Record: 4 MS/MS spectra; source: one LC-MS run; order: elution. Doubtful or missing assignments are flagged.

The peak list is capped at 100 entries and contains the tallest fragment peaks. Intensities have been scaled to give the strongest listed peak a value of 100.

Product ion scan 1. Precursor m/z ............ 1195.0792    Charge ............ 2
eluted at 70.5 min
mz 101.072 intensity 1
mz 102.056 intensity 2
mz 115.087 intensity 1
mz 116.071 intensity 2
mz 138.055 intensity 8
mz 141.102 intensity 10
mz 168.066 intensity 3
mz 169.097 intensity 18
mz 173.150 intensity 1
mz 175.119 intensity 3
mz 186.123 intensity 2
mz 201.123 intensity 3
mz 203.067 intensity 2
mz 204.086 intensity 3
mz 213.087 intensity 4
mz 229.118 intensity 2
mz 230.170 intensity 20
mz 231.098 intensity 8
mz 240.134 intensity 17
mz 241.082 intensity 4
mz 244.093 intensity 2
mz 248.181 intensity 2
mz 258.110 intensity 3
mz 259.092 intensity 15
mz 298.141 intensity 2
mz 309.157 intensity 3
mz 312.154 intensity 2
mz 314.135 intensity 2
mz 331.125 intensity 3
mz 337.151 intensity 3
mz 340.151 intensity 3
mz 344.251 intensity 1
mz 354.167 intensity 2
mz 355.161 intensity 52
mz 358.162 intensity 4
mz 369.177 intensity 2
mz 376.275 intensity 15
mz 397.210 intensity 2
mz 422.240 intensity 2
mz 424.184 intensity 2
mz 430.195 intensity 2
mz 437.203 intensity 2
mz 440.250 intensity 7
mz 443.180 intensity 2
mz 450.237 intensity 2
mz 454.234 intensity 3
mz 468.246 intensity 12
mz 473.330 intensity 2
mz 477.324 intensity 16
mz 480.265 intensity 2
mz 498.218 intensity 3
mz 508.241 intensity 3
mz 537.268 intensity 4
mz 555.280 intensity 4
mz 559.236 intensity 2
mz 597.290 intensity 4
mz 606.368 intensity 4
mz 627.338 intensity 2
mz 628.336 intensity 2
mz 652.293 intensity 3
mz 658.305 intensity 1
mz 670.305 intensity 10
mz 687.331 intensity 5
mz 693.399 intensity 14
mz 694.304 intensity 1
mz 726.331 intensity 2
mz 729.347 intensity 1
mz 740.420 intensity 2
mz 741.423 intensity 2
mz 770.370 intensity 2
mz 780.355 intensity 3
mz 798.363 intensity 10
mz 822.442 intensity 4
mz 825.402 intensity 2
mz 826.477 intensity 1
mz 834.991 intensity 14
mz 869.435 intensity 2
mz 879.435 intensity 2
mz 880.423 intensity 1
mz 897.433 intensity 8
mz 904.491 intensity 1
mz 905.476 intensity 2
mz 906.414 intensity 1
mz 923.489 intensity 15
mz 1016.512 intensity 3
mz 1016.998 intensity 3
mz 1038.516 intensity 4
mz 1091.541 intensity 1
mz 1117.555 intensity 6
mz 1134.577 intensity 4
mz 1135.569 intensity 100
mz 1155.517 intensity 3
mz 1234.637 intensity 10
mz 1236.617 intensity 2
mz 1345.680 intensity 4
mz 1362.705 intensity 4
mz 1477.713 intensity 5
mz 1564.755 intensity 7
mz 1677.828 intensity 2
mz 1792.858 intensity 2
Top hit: EEVPAADLSDQVPDTESETK[+229.1629]
Probability: 99%
Molecular formula: C97[13C]4H162N23[15N]O42
Calculated monoisotopic mass: 2388.1383 Da
Share of listed intensity explained: 73%
Cleavages seen: 16 of 19
Ion assignments: 1135.569 = y8, 355.161 = int(PAAD), 230.170 = cleaved tag, 169.097 = int(PA), 240.134 = int(PAA), 477.324 = y2, 376.275 = y1, 259.092 = b2, 923.489 = y6, 693.399 = y4, 468.246 = int(PAADL), 1234.637 = y9, 141.102 = int(PA-CO), 231.098 = a2, 1564.755 = y12, 1117.555 = y8-H2O, 1477.713 = y11, 606.368 = y3, 1362.705 = y10, 241.082 = b2-H2O, 1038.516 = y7, 1345.680 = y10-NH3, 822.442 = y5, 555.280 = int(PAADLS), 358.162 = b3, 213.087 = int(PD), 597.290 = b6, 331.125 = int(SDQ), 1155.517 = b11, 201.123 = int(LS), 508.241 = b5-H2O, 340.151 = b3-H2O, 258.110 = int(AAD), 229.118 = int(EV), 1677.828 = y13, 437.203 = b4-H2O, 244.093 = int(DQ), 312.154 = int(VPD), 443.180 = int(PDTE), 905.476 = y6-H2O, 102.056 = a1, 203.067 = int(SD), 1792.858 = y14, 314.135 = int(PDT), 825.402 = b8, 430.195 = int(SDQV), 397.210 = int(EVPA), 101.072 = immonium Q, 694.304 = b7-H2O

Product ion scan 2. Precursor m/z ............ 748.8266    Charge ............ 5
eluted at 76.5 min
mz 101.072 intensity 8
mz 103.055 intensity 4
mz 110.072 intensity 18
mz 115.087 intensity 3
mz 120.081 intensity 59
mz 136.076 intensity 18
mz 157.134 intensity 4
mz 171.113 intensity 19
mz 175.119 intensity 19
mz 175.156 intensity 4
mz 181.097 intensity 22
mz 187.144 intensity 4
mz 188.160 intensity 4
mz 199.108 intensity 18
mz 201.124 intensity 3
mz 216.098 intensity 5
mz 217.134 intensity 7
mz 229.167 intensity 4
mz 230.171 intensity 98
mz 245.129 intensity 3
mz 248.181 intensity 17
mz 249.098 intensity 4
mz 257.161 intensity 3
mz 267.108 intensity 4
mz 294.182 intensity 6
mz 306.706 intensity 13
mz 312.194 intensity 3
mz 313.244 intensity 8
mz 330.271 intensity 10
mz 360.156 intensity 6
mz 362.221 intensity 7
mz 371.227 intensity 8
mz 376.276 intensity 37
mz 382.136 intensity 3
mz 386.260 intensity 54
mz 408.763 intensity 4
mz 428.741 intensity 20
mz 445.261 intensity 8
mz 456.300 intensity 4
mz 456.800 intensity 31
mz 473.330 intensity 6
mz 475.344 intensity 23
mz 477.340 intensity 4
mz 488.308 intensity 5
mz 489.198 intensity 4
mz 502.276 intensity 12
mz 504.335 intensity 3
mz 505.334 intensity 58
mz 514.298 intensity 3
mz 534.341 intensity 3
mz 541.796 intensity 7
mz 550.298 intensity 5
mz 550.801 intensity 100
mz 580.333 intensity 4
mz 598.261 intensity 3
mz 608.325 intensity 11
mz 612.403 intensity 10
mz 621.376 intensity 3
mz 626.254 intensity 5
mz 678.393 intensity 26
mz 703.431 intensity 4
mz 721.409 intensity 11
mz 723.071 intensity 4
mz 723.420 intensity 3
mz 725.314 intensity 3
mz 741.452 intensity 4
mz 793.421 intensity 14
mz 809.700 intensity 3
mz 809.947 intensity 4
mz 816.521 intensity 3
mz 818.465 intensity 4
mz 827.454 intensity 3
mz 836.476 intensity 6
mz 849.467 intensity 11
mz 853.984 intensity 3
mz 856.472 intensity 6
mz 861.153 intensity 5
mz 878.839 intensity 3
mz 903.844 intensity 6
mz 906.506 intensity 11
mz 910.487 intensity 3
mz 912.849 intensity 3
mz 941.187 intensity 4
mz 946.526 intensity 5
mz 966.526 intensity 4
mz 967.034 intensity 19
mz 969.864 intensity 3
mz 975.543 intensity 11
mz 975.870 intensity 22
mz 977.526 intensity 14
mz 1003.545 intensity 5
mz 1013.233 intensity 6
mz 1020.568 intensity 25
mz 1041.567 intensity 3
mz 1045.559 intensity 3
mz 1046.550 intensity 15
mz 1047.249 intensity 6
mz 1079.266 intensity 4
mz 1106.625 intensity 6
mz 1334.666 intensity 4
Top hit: FK[+229.1629]PTLSQQQK[+229.1629]YPEK[+229.1629]QDTVIDGSFIVR
Probability: 50%
Could also be: FK[+229.1629]PTLSQQQK[+229.1629]YPEK[+229.1629]QDTVLDGSFIVR (50%)
Ion assignments under the best match: 230.171 = cleaved tag, 120.081 = immonium F, 505.334 = b2, 678.393 = y6, 975.870 = y21+++ M+1, 967.034 = y15++, 175.119 = y1, 136.076 = immonium Y, 793.421 = y7, 975.543 = y21+++, 906.506 = y8, 101.072 = immonium Q, 903.844 = y19+++, 1106.625 = y10, 1013.233 = y22+++, 294.182 = int(PTL-H2O), 861.153 = y18+++, 946.526 = y20+++, 488.308 = b2-NH3, 703.431 = b4, 580.333 = b8++, 477.340 = a2, 1079.266 = y24+++, 818.465 = y17+++, 408.763 = b5++, 853.984 = y13++, 534.341 = y4, 621.376 = y5, 312.194 = int(PTL), 816.521 = b5, 878.839 = b16+++, 257.161 = y2-NH3

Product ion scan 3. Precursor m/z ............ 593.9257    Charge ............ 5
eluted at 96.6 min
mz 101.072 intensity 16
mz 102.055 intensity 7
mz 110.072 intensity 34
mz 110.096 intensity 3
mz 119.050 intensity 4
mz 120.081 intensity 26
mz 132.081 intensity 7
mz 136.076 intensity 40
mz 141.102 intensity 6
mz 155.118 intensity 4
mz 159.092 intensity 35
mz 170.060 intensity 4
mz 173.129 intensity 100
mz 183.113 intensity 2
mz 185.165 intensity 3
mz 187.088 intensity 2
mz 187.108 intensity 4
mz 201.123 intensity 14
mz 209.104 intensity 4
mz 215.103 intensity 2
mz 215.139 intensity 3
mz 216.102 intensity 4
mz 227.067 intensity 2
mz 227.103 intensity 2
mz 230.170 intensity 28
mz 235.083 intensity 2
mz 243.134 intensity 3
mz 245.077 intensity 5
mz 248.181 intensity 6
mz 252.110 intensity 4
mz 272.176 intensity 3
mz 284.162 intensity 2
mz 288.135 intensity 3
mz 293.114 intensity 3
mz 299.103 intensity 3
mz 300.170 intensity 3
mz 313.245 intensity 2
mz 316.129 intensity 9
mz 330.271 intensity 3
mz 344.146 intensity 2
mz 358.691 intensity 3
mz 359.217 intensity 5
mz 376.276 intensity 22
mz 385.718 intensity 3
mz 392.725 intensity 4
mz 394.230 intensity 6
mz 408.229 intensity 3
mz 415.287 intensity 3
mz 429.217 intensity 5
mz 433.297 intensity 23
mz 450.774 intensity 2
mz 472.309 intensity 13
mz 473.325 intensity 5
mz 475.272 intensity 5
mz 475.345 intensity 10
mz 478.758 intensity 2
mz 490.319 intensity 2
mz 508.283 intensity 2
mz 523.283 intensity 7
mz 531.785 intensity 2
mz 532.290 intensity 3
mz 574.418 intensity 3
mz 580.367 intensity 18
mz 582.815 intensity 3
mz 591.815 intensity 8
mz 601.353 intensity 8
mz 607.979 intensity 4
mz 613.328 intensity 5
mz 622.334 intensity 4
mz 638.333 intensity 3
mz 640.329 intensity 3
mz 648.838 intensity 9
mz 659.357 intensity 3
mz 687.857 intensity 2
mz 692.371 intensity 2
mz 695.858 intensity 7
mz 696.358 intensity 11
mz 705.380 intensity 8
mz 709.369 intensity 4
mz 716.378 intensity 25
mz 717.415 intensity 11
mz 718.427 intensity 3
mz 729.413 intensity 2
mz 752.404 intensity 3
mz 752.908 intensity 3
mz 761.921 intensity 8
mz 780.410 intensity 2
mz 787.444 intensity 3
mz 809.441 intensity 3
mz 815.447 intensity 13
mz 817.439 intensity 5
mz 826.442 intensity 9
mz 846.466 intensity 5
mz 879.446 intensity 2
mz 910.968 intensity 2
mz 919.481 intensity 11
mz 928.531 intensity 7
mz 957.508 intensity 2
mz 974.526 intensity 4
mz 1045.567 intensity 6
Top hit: TVGGK[+229.1629]EDVIWELLNHAQEHFGK[+229.1629]
Probability: 98%
Molecular formula: C129[13C]8H211N33[15N]2O38
Calculated monoisotopic mass: 2964.5863 Da
Share of listed intensity explained: 66%
Cleavages seen: 15 of 21
Ion assignments: 173.129 = a2, 159.092 = immonium W, 110.072 = immonium H, 230.170 = cleaved tag, 120.081 = immonium F, 433.297 = y2, 376.276 = y1, 580.367 = y3, 101.072 = immonium Q, 201.123 = b2, 472.309 = int(GGK[+229.1629]), 919.481 = y13++, 826.442 = y12++, 316.129 = int(WE), 648.838 = y9++, 705.380 = y10++, 601.353 = int(GGK[+229.1629]E), 761.921 = y11++, 591.815 = y8++, 102.055 = immonium E, 523.283 = y7++, 1045.567 = y7, 817.439 = y12-H2O++, 245.077 = int(ED), 846.466 = y5, 613.328 = y13+++, 359.217 = y4++, 974.526 = y6, 187.108 = int(DV-CO), 252.110 = int(NH), 392.725 = b6-NH3++, 209.104 = int(HA), 582.815 = y8-H2O++, 659.357 = int(GK[+229.1629]ED), 415.287 = y2-H2O, 300.170 = int(IW), 272.176 = int(IW-CO), 752.908 = y11-H2O++, 640.329 = y9-NH3++, 215.139 = int(EL-CO), 288.135 = int(WE-CO), 243.134 = int(EL), 183.113 = b2-H2O, 215.103 = int(DV), 227.067 = int(ED-H2O), 910.968 = y13-NH3++, 957.508 = y6-NH3, 344.146 = int(EDV), 478.758 = y6-H2O++, 508.283 = b8++

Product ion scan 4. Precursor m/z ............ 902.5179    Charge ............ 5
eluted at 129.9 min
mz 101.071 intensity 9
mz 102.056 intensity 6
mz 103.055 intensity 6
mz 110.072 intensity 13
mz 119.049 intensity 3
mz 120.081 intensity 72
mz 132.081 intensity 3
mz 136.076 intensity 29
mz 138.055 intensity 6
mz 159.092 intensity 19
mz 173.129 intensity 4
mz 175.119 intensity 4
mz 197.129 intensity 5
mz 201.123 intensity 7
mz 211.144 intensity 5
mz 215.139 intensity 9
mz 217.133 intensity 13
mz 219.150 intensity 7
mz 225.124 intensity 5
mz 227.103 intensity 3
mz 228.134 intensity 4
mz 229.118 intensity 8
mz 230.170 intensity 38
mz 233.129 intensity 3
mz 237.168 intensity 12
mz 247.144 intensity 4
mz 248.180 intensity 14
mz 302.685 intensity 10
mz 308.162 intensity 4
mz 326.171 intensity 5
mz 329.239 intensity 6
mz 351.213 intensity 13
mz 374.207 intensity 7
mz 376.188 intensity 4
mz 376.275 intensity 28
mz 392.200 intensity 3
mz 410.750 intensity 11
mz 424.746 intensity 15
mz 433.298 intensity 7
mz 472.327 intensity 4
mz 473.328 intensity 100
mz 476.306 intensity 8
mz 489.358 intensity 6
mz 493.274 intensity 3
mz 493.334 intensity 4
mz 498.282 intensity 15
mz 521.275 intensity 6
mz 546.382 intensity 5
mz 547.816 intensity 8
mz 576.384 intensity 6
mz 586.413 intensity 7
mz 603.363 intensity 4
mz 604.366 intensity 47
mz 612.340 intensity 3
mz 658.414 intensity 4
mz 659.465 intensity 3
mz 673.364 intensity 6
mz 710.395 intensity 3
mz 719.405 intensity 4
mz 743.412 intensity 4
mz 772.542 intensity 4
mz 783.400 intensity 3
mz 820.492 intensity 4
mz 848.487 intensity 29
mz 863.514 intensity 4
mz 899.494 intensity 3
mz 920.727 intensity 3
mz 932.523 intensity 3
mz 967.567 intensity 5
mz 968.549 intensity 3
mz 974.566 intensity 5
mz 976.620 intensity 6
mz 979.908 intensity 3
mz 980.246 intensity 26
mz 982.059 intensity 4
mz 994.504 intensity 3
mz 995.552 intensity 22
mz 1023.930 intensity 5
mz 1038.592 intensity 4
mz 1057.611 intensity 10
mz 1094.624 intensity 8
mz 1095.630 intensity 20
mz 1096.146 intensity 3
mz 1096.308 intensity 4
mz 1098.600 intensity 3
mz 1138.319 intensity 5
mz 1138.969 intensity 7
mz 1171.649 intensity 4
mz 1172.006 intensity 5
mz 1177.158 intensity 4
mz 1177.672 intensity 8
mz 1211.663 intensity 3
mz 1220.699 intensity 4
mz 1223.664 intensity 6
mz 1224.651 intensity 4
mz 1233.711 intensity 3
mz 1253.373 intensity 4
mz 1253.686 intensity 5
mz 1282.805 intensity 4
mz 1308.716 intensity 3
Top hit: [+229.1629]-VFQPFFVELTMPYSVIRGEAFTLK[+229.1629]ATVLNYLPK[+229.1629] with an M+2 precursor
Probability: 99%
Molecular formula: C208[13C]12H340N43[15N]3O52S
Calculated monoisotopic mass: 4505.5409 Da
Share of listed intensity explained: 62%
Cleavages seen: 15 of 32
Ion assignments: 473.328 = y2, 120.081 = immonium F, 604.366 = b3, 230.170 = cleaved tag, 848.487 = b5, 136.076 = immonium Y, 376.275 = y1, 980.246 = y22+++, 995.552 = b6, 1095.630 = b7 M+1, 237.168 = y2++, 1057.611 = y24+++, 101.071 = immonium Q, 215.139 = int(LT), 1094.624 = b7, 229.118 = int(VE), 476.306 = b2, 586.413 = y3, 201.123 = int(TV), 219.150 = int(FV-CO), 374.207 = int(YLP), 329.239 = b1, 1223.664 = b8, 102.056 = immonium E, 211.144 = int(LP), 1138.319 = y26+++, 1023.930 = y23+++, 197.129 = int(LT-H2O), 247.144 = int(FV), 820.492 = a5, 863.514 = y5, 1253.373 = b29+++, 228.134 = int(LN), 376.188 = int(FVE), 173.129 = int(TV-CO), 392.200 = int(PFF)

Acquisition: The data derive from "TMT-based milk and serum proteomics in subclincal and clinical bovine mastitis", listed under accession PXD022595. Organism: Bos taurus. Conditions of this sample: material: serum. Protease used: trypsin. Instrument for these spectra: Q Exactive.